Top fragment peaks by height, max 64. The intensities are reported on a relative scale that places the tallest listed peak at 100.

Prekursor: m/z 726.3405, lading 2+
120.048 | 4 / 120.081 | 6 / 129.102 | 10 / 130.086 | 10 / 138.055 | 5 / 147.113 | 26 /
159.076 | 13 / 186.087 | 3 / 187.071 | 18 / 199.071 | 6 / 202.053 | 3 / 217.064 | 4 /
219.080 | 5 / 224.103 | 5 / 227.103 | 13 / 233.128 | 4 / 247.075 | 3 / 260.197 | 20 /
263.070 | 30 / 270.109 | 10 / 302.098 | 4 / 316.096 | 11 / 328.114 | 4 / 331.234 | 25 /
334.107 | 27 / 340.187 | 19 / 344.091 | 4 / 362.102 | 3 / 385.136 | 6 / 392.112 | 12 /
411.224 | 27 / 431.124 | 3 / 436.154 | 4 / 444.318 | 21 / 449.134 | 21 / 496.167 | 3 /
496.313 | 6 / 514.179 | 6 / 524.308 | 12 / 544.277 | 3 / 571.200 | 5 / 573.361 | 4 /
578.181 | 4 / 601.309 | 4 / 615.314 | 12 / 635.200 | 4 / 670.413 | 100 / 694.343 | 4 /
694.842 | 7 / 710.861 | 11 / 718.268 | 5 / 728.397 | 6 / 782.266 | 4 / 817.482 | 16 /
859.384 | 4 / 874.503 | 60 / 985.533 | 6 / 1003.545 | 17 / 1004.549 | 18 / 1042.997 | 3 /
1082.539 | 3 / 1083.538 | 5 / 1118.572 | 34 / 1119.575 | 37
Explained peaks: 147.113 y(1) +K | 260.197 y(2) +I | 331.234 y(3) +A | 444.318 y(4) +L | 573.361 y(5) +E | 670.413 y(6) +P | 817.482 y(7) +F | 874.503 y(8) +G | 1003.545 y(9) +E | 1118.572 y(10) +D | 187.071 b(2) +DA | 334.107 b(3) +M(ox) | 449.134 b(4) +D | 578.181 b(5) +E | 635.200 b(6) +G | 782.266 b(7) +F | 129.102 y(1)-H2O | 130.086 y(1)-NH3 | 985.533 y(9)-H2O | 270.109 b(3)-CH4SO | 316.096 b(3)-H2O | 385.136 b(4)-CH4SO | 431.124 b(4)-H2O | 514.179 b(5)-CH4SO | 571.200 b(6)-CH4SO | 718.268 b(7)-CH4SO | 159.076 a(2) | 694.343 precursor-CH4SO++ | 219.080 internal AM(ox) | 227.103 internal PE | 263.070 internal M(ox)D | 302.098 internal DEG | 340.187 internal PEL | 392.112 internal M(ox)DE | 411.224 internal PELA | 524.308 internal PELAI | 120.081 imm F | 1004.549 y(9) isotope | 1119.575 y(10) isotope
Peptide: DAM(ox)DEGFPELAIK
Estimated confidence: confident, 99%
Molecular formula: C63H98N14O23S; Calculated monoisotopic mass: 1450.6650 Da; Intensity explained: 85%; Cleavages seen: 11 of 12; Protein's organism: Prevotella intermedia; Neutral mass: 1450.666 Da

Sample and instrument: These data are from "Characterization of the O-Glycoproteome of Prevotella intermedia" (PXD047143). Origin (species): Prevotella intermedia ATCC 25611 = DSM 20706. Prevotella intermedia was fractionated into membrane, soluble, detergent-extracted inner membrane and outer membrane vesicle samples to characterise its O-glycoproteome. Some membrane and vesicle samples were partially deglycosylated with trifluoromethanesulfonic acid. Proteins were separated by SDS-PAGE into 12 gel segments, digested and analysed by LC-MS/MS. Experimental condition: strain: ATCC 25611. Proteins were digested with trypsin. MS/MS on Orbitrap Fusion Lumos, fragmentation by HCD.